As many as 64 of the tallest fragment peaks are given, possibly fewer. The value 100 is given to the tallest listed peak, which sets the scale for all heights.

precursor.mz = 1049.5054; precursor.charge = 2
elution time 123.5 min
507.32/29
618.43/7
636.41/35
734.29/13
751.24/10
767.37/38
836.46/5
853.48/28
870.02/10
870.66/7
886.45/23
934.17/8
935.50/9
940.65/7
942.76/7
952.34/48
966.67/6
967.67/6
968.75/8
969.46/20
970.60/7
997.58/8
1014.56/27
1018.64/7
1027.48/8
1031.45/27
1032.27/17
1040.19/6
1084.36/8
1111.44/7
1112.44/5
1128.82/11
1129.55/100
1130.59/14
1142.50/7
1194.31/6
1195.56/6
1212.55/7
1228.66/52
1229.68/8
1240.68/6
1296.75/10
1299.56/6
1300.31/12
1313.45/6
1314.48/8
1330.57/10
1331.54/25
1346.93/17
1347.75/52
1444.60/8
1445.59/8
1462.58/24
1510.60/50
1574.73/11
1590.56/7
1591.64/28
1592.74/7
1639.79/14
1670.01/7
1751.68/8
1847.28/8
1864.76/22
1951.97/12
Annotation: y4 = 507.32 | y5 +E = 636.41 | y6 +D = 751.24 | b12 = 1347.75 | b13 +D = 1462.58 | b14 +E = 1591.64 | b15²⁺ +N = 853.48 | y6-NH3 = 734.29 | y17-H2O = 1951.97 | b9-H2O = 1014.56 | b12-NH3 = 1330.57 | b13-H2O = 1444.60 | b13-NH3 = 1445.59 | b14-NH3 = 1574.73
Possible peptides:
- QDIK[Label:2H(4)]EAQTNGEEDENLEK[Label:2H(4)] (prob. 0.70)
- something unlisted (prob. 0.30)
Measured neutral mass: 2096.996 Da

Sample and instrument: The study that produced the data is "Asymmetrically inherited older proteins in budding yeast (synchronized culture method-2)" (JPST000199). The sample was prepared from Saccharomyces cerevisiae. The study seeks yeast proteins whose older copies are preferentially retained by mother cells at division, which may contribute to replicative aging. Virgin G1 cells were grown through one synchronized cycle while newly synthesized proteins were labelled with stable-isotope amino acids; mother and daughter cells were then separated and their proteomes analysed in three datasets, each fractionated. Recorded for this sample: run type: fraction series; material: daughter cells; time: one synchronized cell cycle from virgin G1 cells; fraction: 3. enzyme=trypsin. The experiment used LTQ Orbitrap as its mass spectrometer. The fragment scans are low resolution (about ±0.5 m/z).